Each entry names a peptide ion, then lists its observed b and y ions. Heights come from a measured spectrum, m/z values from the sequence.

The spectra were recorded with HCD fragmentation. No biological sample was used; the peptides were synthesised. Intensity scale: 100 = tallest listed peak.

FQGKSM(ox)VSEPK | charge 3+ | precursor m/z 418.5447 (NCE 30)
[
921.471 : 1.0 (y8)
794.387 : 7.0 (b7)
793.376 : 21.0 (y7)
706.344 : 4.0 (y6)
695.318 : 1.0 (b6)
559.309 : 9.0 (y5)
553.779 : 6.0 (y10(2+))
489.750 : 38.0 (y9(2+))
461.239 : 9.0 (y8(2+))
460.240 : 13.0 (y4)
441.213 : 1.0 (b8(2+))
373.208 : 2.0 (y3)
348.163 : 1.0 (b6(2+))
276.134 : 11.0 (b2)
244.166 : 100.0 (y2)
147.113 : 13.0 (y1)
]

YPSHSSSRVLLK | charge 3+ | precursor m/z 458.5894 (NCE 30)
[
889.547 : 24.5 (y8)
802.515 : 7.4 (y7)
614.328 : 9.6 (b11(2+))
605.849 : 100.0 (y11(2+))
557.322 : 74.5 (y10(2+))
513.806 : 39.4 (y9(2+))
501.244 : 6.4 (b9(2+))
445.277 : 11.7 (y8(2+))
373.281 : 2.1 (y3)
348.155 : 2.1 (b3)
261.123 : 9.6 (b2)
260.197 : 7.4 (y2)
147.113 : 24.5 (y1)
]

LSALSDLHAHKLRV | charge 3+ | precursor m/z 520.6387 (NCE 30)
[
1175.664 : 2.0 (y10)
860.521 : 6.0 (y7)
723.912 : 100.0 (y13(2+))
723.462 : 10.0 (y6)
680.396 : 94.0 (y12(2+))
652.425 : 8.0 (y5)
644.878 : 44.0 (y11(2+))
588.336 : 57.0 (y10(2+))
544.820 : 7.0 (y9(2+))
487.306 : 16.0 (y8(2+))
430.764 : 5.0 (y7(2+))
387.271 : 4.0 (y3)
274.187 : 2.0 (y2)
272.160 : 11.0 (b3)
201.123 : 19.0 (b2)
118.086 : 3.0 (y1)
]